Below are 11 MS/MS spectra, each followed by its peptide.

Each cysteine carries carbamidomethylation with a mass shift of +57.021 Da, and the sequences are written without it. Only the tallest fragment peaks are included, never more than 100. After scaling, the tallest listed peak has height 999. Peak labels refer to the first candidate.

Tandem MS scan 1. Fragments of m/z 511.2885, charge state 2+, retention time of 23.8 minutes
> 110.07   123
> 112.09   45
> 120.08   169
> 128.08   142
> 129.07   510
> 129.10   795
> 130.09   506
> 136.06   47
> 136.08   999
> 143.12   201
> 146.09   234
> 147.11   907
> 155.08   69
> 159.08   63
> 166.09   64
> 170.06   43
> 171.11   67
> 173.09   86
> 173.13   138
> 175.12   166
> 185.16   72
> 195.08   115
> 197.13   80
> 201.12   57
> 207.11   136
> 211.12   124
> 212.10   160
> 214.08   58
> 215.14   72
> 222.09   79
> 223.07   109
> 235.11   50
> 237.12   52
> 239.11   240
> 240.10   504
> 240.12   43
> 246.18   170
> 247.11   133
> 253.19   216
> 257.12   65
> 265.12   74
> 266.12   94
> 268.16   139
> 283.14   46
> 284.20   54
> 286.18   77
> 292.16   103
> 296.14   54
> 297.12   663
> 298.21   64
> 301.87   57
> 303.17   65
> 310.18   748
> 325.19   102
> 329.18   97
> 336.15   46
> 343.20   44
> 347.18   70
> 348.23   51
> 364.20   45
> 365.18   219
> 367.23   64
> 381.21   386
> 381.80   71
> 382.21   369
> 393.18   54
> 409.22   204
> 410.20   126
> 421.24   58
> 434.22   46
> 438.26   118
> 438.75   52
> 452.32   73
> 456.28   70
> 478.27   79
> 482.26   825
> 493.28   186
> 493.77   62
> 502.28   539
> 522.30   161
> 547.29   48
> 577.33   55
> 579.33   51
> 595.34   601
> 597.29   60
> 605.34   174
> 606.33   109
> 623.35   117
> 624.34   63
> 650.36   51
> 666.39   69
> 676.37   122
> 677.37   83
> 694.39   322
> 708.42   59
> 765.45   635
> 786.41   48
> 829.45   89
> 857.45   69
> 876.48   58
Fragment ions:
- y1 +K, 147.11
- y2 +Y, 310.18
- y3 +A, 381.21
- y4 +T, 482.26
- y5 +I, 595.34
- y7 +GL, 765.45
- b2 +QQ, 257.12
- y1-H2O, 129.10
- y1-NH3, 130.09
- y2-H2O, 292.16
- y5-H2O, 577.33
- y8-NH3, 876.48
- y8-NH3^2, 438.75
- b2-H2O, 239.11
- b2-NH3, 240.10
- b3-H2O, 296.14
- b3-NH3, 297.12
- b4-H2O, 409.22
- b4-NH3, 410.20
- b5-H2O, 522.30
- b6-H2O, 623.35
- b7-H2O, 694.39
- b8-H2O, 857.45
- prec-H2O^2, 502.28
- internal GL-CO, 143.12
- internal TA-H2O, 155.08
- internal GL, 171.11
- internal TA, 173.09
- internal IT-H2O, 197.13
- internal AY-CO, 207.11
- internal IT, 215.14
- internal AY, 235.11
- internal ITA-H2O, 268.16
- internal GLI, 284.20
- internal ITA, 286.18
- internal TAY, 336.15
- Imm-Y, 136.08
Suggested sequence: QQGLITAYK - 0.99

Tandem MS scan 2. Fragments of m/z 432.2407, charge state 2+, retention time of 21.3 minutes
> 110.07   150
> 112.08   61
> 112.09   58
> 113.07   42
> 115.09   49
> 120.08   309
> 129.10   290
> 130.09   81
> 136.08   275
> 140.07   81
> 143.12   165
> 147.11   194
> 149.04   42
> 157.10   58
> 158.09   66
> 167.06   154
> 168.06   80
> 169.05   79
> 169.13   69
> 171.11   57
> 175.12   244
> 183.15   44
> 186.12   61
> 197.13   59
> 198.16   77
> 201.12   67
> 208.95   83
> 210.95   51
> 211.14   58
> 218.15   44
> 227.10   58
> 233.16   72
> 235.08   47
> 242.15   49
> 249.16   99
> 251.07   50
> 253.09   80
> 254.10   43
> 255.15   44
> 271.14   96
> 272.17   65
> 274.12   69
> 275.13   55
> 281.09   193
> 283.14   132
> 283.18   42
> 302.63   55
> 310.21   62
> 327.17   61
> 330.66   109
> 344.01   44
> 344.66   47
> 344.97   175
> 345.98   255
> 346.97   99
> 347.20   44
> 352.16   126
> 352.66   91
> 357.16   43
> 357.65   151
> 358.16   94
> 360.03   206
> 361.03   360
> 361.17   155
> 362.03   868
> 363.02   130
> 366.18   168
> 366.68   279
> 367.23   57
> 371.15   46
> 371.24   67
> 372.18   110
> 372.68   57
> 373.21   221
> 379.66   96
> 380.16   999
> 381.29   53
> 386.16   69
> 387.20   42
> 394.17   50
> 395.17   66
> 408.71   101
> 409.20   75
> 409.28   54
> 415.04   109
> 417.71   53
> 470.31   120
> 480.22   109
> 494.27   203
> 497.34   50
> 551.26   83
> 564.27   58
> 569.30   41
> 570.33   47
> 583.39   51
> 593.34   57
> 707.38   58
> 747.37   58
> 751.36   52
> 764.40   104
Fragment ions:
- y1 +R, 175.12
- y3 +AT, 347.20
- y4 +F, 494.27
- y5 +V, 593.34
- y6 +N, 707.38
- y7 +G, 764.40
- b2 +VG, 157.10
- b3 +N, 271.14
- y1-NH3, 158.09
- y7-NH3, 747.37
- a2, 129.10
- Imm-R-NH3, 112.09
- Imm-F, 120.08
Suggested sequence: VGNVFATR - 0.90

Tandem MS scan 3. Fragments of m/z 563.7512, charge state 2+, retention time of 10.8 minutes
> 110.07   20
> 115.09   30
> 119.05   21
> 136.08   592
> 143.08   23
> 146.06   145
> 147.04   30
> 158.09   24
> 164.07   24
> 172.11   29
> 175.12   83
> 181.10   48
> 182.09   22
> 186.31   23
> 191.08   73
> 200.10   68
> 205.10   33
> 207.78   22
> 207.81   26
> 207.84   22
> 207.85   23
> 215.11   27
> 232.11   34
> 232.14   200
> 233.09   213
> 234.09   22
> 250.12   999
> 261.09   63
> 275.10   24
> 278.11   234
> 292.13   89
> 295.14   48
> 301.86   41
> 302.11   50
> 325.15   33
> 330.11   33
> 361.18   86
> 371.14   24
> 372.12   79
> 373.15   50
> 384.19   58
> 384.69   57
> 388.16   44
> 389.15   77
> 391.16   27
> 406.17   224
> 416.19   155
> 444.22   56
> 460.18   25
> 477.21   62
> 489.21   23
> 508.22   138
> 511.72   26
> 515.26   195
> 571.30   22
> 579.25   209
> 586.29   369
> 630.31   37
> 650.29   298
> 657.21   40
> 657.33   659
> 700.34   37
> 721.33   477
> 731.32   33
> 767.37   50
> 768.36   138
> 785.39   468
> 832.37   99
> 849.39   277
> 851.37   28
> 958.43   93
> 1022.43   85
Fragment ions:
- y1 +R, 175.12
- y2 +G, 232.14
- y3 +E, 361.18
- y4 +M(ox), 508.22
- y5 +A, 579.25
- y6 +A, 650.29
- y7 +A, 721.33
- y8 +Q, 849.39
- b2 +NY, 278.11
- b3 +Q, 406.17
- b4 +A, 477.21
- y1-NH3, 158.09
- y2-NH3, 215.11
- y4-CH4SO, 444.22
- y5-CH4SO, 515.26
- y6-CH4SO, 586.29
- y7-CH4SO, 657.33
- y8-CH4SO, 785.39
- y8-H2O^2, 416.19
- b2-NH3, 261.09
- b3-H2O, 388.16
- b3-NH3, 389.15
- b4-NH3, 460.18
- a2, 250.12
- internal AA-CO, 115.09
- internal AA, 143.08
- internal QA-CO, 172.11
- internal QA, 200.10
- internal YQ, 292.13
- Imm-Y, 136.08
Suggested sequence: NYQAAAM(ox)EGR - 0.99

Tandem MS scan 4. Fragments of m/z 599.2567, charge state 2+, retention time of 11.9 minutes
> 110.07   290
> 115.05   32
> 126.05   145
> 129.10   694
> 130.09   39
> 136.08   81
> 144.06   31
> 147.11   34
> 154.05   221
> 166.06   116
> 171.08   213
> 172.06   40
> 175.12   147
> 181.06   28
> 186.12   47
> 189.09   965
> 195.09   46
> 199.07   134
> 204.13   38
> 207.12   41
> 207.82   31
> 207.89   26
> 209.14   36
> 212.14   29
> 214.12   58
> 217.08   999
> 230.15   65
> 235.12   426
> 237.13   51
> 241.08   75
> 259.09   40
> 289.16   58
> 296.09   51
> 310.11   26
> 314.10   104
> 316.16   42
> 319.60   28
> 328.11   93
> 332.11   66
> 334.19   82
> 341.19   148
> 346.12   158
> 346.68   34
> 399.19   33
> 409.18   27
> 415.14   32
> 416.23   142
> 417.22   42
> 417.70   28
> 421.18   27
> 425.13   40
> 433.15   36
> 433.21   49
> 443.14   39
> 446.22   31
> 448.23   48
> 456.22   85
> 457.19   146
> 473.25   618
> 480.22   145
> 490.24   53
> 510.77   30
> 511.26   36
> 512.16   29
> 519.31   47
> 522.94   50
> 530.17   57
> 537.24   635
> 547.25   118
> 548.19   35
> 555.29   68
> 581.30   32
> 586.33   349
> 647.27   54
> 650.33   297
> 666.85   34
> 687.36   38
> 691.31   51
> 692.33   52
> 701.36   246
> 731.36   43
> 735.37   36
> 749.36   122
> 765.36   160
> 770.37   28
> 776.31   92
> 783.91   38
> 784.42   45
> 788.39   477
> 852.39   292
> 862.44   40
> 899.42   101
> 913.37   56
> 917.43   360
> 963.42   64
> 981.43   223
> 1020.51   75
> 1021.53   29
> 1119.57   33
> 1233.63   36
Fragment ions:
- y1 +R, 175.12
- y4 +GTM(ox), 480.22
- y5 +G, 537.24
- y6 +L, 650.33
- y7 +D, 765.36
- y8 +S, 852.39
- y9 +E, 981.43
- b2 +SE, 217.08
- b3 +E, 346.12
- b4 +S, 433.15
- b5 +D, 548.19
- y4-CH4SO, 416.23
- y5-CH4SO, 473.25
- y6-CH4SO, 586.33
- y7-CH4SO, 701.36
- y8-CH4SO, 788.39
- y8-H2O^2, 417.70
- y9-CH4SO, 917.43
- y9-H2O, 963.42
- b2-H2O, 199.07
- b3-H2O, 328.11
- b4-H2O, 415.14
- b5-H2O, 530.17
- a2, 189.09
- internal ESD-H2O, 314.10
- internal ESD, 332.11
Suggested sequence: SEESDLGGTM(ox)R - 0.99

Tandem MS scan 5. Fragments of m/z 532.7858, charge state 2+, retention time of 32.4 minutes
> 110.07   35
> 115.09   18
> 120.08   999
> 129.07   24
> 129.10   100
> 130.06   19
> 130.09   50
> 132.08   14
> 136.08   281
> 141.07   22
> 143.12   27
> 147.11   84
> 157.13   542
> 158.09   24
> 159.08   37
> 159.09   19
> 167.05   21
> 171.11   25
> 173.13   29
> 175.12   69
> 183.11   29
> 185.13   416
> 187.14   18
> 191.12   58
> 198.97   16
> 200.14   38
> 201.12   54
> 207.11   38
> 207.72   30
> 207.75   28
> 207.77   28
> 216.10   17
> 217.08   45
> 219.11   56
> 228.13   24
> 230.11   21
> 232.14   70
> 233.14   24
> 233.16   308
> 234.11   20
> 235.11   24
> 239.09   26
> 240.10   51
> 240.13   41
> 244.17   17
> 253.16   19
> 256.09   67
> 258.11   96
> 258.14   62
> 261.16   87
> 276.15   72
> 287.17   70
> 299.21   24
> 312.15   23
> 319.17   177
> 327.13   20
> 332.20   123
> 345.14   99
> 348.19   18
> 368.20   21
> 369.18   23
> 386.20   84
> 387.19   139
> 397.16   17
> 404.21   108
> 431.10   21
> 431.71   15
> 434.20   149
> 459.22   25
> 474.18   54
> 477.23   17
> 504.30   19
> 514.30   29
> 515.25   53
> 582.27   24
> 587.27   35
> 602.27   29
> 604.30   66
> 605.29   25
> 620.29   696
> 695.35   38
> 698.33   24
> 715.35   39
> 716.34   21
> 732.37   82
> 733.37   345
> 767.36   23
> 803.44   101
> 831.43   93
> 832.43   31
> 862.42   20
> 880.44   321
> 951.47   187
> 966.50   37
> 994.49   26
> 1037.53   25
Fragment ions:
- y1 +K, 147.11
- y2 +E, 276.15
- y3 +Q, 404.21
- y5 +SE, 620.29
- y6 +L, 733.37
- y7 +F, 880.44
- y8 +A, 951.47
- b2 +LA, 185.13
- b3 +F, 332.20
- y1-H2O, 129.10
- y1-NH3, 130.09
- y2-H2O, 258.14
- y3-H2O, 386.20
- y3-NH3, 387.19
- y4-H2O, 515.25
- y5-H2O, 602.27
- y6-NH3, 716.34
- y7-H2O^2, 431.71
- b5-H2O, 514.30
- a2, 157.13
- internal LS-CO, 173.13
- internal LS-H2O, 183.11
- internal AF-CO, 191.12
- internal LS, 201.12
- internal SE, 217.08
- internal AF, 219.11
- internal EQ-CO, 230.11
- internal FL-CO, 233.16
- internal EQ-H2O, 240.10
- internal EQ, 258.11
- internal FL, 261.16
- internal SEQ-H2O, 327.13
- internal SEQ, 345.14
- internal FLS, 348.19
- internal SEQE, 474.18
- internal FLSE, 477.23
- Imm-F, 120.08
Suggested sequence: LAFLSEQEK - 0.99

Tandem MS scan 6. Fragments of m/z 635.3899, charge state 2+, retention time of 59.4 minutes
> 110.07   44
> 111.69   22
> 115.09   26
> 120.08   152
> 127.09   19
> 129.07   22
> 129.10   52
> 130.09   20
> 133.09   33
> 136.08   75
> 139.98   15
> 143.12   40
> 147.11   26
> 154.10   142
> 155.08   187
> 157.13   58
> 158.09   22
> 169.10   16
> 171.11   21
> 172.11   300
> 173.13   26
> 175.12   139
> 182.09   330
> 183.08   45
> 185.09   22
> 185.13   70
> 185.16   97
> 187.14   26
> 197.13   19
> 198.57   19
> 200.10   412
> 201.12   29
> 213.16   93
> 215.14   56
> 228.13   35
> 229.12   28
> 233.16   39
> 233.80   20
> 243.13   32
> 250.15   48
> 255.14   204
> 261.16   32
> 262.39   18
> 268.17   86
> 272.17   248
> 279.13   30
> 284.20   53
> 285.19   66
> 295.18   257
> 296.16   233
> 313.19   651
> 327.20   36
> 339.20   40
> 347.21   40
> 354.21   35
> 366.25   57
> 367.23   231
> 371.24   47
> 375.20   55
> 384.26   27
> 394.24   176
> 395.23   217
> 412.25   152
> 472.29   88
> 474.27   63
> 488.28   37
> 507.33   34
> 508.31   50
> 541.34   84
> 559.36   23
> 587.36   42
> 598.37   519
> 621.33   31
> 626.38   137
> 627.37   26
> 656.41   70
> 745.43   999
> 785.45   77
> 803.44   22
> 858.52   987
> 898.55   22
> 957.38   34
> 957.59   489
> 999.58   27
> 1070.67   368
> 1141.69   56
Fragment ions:
- y1 +R, 175.12
- y2 +P, 272.17
- y3 +V, 371.24
- y5 +GL, 541.34
- y6 +G, 598.37
- y7 +F, 745.43
- y8 +I, 858.52
- y9 +V, 957.59
- y10 +L, 1070.67
- b2 +QA, 200.10
- b3 +L, 313.19
- b4 +V, 412.25
- y1-NH3, 158.09
- y2-NH3, 255.14
- y3-NH3, 354.21
- b2-H2O, 182.09
- b2-NH3, 183.08
- b3-H2O, 295.18
- b3-NH3, 296.16
- b4-H2O, 394.24
- b4-NH3, 395.23
- b5-H2O, 507.33
- b5-NH3, 508.31
- a2, 172.11
- a3, 285.19
- a4, 384.26
- prec-H2O^2, 626.38
- internal GL-CO, 143.12
- internal AL-CO, 157.13
- internal GL, 171.11
- internal AL, 185.13
- internal LV-CO, 185.16
- internal VP, 197.13
- internal LV, 213.16
- internal GGL, 228.13
- internal IF-CO, 233.16
- internal IF, 261.16
- internal ALV, 284.20
- internal GGLV, 327.20
- internal GLVP, 367.23
- internal IFGG, 375.20
- Imm-F, 120.08
Suggested sequence: QALVIFGGLVPR - 0.99

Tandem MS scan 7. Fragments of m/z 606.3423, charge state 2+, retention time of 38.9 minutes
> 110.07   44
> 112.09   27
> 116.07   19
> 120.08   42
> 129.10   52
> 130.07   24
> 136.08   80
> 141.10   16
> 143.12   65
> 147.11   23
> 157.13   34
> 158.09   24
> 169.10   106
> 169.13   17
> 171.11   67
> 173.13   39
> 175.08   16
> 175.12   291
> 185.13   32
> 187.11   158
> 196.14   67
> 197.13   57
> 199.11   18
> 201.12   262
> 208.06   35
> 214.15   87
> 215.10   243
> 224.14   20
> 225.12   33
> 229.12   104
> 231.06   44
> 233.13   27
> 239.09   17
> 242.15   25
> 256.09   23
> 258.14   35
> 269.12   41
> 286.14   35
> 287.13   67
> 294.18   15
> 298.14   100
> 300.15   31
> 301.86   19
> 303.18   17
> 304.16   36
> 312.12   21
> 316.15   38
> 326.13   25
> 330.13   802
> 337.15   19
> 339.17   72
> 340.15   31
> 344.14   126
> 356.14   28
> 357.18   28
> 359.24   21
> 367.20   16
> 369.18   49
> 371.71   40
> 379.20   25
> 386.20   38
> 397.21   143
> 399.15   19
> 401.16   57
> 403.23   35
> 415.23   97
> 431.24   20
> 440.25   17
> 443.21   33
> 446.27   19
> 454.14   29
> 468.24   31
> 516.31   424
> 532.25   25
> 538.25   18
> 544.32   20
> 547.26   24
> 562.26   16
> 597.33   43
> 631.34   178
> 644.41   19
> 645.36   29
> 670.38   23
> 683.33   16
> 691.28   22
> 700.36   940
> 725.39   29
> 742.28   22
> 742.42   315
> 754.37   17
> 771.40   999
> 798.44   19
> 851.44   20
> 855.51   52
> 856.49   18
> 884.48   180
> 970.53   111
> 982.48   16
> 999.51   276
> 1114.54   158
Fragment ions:
- y1 +R, 175.12
- y2 +Q, 303.18
- y3 +Q, 431.24
- y4 +L, 544.32
- y5 +T, 645.36
- y6 +P, 742.42
- y6^2, 371.71
- y7 +L, 855.51
- y8 +D, 970.53
- b2 +QI, 242.15
- b3 +D, 357.18
- y1-NH3, 158.09
- y6-NH3, 725.39
- b2-H2O, 224.14
- b2-NH3, 225.12
- b3-H2O, 339.17
- b3-NH3, 340.15
- a2, 214.15
- prec-H2O^2, 597.33
- Imm-R-NH3, 112.09
Suggested sequence: QIDLPTLQQR - 0.99

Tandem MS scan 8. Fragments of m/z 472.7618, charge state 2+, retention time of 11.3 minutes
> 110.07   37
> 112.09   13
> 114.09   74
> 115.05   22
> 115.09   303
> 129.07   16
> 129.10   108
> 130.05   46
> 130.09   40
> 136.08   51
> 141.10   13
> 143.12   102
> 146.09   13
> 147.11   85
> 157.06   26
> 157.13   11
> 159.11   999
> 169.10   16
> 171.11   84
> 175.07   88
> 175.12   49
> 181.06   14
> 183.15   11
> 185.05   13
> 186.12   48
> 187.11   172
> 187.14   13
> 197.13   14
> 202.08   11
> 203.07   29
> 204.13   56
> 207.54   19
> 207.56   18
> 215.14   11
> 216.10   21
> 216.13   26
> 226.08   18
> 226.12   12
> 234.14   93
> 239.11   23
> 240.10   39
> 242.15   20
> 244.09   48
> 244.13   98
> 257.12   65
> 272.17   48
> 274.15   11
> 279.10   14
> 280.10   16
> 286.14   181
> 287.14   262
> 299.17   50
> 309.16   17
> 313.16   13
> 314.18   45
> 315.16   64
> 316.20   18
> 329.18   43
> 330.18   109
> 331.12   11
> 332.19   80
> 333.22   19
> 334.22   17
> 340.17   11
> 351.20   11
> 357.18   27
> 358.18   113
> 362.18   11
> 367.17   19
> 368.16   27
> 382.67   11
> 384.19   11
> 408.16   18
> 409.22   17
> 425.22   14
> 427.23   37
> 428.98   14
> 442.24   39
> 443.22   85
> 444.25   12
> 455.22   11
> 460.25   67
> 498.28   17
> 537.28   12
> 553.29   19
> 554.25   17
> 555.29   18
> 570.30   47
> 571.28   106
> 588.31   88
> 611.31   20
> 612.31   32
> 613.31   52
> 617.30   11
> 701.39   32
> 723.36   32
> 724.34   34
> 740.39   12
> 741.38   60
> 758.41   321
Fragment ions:
- y1 +K, 147.11
- y2 +G, 204.13
- y3 +Q, 332.19
- y4 +Q, 460.25
- y5 +Q, 588.31
- y6 +L, 701.39
- y6^2, 351.20
- y7 +G, 758.41
- b2 +SV, 187.11
- b3 +G, 244.13
- b7, 741.38
- y1-H2O, 129.10
- y1-NH3, 130.09
- y2-H2O, 186.12
- y3-H2O, 314.18
- y3-NH3, 315.16
- y4-H2O, 442.24
- y4-NH3, 443.22
- y5-NH3, 571.28
- b2-H2O, 169.10
- b3-H2O, 226.12
- a2, 159.11
- a3, 216.13
- internal GL-CO, 143.12
- internal GL, 171.11
- internal LQ, 242.15
- internal QQ, 257.12
- internal GLQ, 299.17
- internal GLQQ, 427.23
Suggested sequence: SVGLQQQGK - 0.99

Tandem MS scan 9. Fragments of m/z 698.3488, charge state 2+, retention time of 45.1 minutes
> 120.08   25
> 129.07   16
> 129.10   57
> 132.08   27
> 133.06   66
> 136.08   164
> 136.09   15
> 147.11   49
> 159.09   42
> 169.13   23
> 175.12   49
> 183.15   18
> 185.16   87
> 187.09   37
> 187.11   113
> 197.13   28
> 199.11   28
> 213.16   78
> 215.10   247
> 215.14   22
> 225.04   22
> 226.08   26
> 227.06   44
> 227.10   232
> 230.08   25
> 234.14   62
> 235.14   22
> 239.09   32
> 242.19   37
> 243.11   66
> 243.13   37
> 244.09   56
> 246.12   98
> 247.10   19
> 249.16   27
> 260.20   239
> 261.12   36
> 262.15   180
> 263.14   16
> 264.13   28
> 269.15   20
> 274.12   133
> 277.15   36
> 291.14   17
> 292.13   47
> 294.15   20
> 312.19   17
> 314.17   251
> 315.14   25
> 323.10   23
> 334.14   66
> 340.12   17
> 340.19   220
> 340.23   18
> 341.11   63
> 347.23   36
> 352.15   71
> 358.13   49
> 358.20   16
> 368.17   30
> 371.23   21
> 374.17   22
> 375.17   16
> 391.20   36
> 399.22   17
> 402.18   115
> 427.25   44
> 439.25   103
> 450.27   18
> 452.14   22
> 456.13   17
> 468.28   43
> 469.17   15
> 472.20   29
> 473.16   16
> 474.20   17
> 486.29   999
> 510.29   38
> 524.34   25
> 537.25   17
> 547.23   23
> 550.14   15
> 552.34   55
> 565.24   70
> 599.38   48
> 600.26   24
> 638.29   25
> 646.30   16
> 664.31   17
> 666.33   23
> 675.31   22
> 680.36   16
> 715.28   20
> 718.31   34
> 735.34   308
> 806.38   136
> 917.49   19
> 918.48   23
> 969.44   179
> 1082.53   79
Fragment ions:
- y1 +R, 175.12
- y2 +S, 262.15
- y6, 638.29
- y7 +P, 735.34
- y7^2, 368.17
- y8 +A, 806.38
- y9 +Y, 969.44
- y10 +L, 1082.53
- b2 +DV, 215.10
- b3 +V, 314.17
- b4 +L, 427.25
- y7-NH3, 718.31
- a2, 187.11
- internal PGGFD, 474.20
- Imm-F, 120.08
- Imm-Y, 136.08
Suggested sequence: DVVLYAPGGFDSR - 0.99

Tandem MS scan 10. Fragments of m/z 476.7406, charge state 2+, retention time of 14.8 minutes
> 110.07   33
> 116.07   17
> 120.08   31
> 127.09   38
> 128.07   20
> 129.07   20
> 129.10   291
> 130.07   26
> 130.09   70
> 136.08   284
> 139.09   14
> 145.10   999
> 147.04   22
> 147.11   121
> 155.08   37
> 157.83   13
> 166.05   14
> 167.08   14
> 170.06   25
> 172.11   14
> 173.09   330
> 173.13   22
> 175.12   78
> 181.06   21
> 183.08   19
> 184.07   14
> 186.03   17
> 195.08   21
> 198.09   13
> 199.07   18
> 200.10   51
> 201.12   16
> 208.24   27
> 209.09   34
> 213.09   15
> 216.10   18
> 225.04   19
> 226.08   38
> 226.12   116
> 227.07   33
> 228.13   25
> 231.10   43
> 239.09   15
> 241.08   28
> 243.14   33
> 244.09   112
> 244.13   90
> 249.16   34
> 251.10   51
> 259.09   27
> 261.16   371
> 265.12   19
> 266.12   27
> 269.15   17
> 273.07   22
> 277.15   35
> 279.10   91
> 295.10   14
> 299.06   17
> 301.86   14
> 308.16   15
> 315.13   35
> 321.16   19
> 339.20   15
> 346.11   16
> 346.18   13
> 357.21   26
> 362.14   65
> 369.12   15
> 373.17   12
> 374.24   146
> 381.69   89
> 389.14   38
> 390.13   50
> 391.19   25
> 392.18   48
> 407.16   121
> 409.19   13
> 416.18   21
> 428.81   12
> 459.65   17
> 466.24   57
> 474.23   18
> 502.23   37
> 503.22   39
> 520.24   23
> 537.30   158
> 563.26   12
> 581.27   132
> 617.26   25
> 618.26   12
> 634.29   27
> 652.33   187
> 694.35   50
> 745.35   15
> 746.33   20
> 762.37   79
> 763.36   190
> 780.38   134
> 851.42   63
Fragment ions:
- y1 +K, 147.11
- y2 +N, 261.16
- y3 +L, 374.24
- y4 +Y, 537.30
- y4^2, 269.15
- y5 +D, 652.33
- y6 +Q, 780.38
- y7 +A, 851.42
- b2 +TA, 173.09
- b4 +QD, 416.18
- y1-H2O, 129.10
- y1-NH3, 130.09
- y2-H2O, 243.14
- y2-NH3, 244.13
- y3-NH3, 357.21
- y6-H2O, 762.37
- y6-NH3, 763.36
- y6-H2O^2, 381.69
- b2-H2O, 155.08
- a2, 145.10
- internal AQ-CO, 172.11
- internal AQ, 200.10
- internal QD-CO, 216.10
- internal LN, 228.13
- internal QD, 244.09
- internal YL-CO, 249.16
- internal DY-CO, 251.10
- internal YL, 277.15
- internal DY, 279.10
- internal AQD, 315.13
- internal YLN, 391.19
- internal DYL, 392.18
- internal QDY, 407.16
- Imm-Y, 136.08
Suggested sequence: TAQDYLNK - 0.99

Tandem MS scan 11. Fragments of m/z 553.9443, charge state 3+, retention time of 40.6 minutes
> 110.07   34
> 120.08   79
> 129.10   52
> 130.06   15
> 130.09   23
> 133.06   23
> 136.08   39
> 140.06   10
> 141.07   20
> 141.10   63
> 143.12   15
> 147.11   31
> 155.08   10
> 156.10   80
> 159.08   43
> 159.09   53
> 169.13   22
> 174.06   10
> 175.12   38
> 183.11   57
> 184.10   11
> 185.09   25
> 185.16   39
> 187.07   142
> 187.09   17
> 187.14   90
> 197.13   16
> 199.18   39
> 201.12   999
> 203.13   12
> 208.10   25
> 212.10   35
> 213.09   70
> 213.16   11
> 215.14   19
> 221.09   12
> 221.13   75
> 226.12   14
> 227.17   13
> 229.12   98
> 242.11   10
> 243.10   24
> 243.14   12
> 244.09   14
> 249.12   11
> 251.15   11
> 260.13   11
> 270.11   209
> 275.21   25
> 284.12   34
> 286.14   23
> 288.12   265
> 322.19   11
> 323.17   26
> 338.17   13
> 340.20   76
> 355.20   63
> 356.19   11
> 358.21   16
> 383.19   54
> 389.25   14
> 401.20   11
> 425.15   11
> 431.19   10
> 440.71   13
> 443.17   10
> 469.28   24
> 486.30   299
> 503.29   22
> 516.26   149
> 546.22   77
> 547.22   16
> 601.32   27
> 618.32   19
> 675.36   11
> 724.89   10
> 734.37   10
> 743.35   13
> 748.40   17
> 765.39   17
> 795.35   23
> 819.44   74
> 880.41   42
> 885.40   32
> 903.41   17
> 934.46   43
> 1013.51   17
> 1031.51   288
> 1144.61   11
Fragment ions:
- y1 +K, 147.11
- y2 +K, 275.21
- y3 +N, 389.25
- y4 +P, 486.30
- y5 +D, 601.32
- y6 +F, 748.40
- y7 +A, 819.44
- y8 +D, 934.46
- y9 +P, 1031.51
- y9^2, 516.26
- y10 +I, 1144.61
- b2 +DI, 229.12
- b3 +G, 286.14
- y1-H2O, 129.10
- y1-NH3, 130.09
- y4-NH3, 469.28
- y9-H2O, 1013.51
- a2, 201.12
- internal GE-CO, 159.08
- internal PD-CO, 185.09
- internal GE, 187.07
- internal TI-CO, 187.14
- internal TI-H2O, 197.13
- internal PN, 212.10
- internal PD, 213.09
- internal TI, 215.14
- internal GET-H2O, 270.11
- internal PDA, 284.12
- internal GET, 288.12
- internal PNK, 340.20
- internal PDAF, 431.19
- internal PDAFD, 546.22
- Imm-F, 120.08
Suggested sequence: DIGETIPDAFDPNKK - 0.99

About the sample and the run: Proteolytic enzyme: trypsin. The measurements used Q Exactive as the mass spectrometer and HCD for fragmentation.